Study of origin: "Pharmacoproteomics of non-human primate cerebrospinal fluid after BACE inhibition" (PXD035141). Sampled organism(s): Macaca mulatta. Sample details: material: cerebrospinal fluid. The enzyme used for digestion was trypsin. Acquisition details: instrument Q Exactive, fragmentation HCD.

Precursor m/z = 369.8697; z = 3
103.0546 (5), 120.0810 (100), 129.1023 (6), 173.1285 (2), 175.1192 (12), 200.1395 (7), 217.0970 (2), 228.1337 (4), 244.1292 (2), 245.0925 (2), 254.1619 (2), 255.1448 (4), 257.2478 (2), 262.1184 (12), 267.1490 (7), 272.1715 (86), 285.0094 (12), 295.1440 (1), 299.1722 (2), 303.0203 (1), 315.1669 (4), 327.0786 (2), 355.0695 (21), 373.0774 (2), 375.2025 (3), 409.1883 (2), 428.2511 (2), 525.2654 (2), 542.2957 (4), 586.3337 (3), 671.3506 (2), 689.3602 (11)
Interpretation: FFNIAKDPR
Probability correct: 98%
Mods: none | Chemical formula: C52H78N14O13 | Error: -0.0 ppm | Matched intensity: 77% | Bond coverage: 5 of 8
Peaks accounted for:
Imm-F: 120.0810
y2: 272.1715
y1: 175.1192
internal FN: 262.1184
a2: 267.1490
internal AK: 200.1395
internal NI: 228.1337
y2-17: 255.1448
internal AKD: 315.1669
internal FNI: 375.2025
y5: 586.3337
internal IAKD: 428.2511
internal NIA: 299.1722
b3: 409.1883
y2-18: 254.1619
internal KD: 244.1292
b2: 295.1440